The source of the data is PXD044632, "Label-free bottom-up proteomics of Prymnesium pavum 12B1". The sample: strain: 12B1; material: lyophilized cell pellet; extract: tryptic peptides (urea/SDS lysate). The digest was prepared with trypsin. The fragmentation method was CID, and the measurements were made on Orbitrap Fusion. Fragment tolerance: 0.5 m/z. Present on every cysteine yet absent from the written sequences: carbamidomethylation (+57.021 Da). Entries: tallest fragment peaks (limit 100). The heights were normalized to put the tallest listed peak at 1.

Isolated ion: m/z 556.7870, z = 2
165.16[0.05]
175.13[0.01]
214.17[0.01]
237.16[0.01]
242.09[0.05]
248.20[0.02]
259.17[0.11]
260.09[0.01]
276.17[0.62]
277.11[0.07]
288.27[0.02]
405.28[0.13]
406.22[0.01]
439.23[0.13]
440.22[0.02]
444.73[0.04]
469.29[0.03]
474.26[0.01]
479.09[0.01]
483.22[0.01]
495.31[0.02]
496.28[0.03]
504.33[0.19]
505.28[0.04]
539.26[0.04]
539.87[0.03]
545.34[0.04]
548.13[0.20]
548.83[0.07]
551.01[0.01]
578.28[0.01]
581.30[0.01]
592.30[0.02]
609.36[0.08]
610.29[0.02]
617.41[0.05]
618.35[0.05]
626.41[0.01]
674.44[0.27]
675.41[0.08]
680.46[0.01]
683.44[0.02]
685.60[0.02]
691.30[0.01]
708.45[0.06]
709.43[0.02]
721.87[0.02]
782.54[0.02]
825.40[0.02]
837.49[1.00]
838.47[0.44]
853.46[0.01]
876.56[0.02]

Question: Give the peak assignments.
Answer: y1 at 175.13, b2-17 or y2-17 at 259.17, y2 or b2 at 276.17, y3 at 405.28, y3 M+1 at 406.22, b3 at 439.23, b3 M+1 at 440.22, b4 at 496.28, y4 at 504.33, y4 M+1 at 505.28, precursor-18^2+ at 548.13, b5-17 at 592.30, b5 at 609.36, b5 M+1 at 610.29, y5 at 617.41, y6 at 674.44, y6 M+1 at 675.41, b6 at 708.45, b6 M+1 at 709.43, y7 at 837.49, y7 M+1 at 838.47

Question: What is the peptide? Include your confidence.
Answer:
* FQYGLVETR (confidence 99%)

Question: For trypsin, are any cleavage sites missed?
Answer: It has none.

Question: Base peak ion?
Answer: That's y7 at m/z 837.49, in other words the last 7 residues (YGLVETR), charge 1+.

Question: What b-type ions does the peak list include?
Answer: b3, b4, b5 and b6.

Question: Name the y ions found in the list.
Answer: y1, y3, y4, y5, y6 and y7.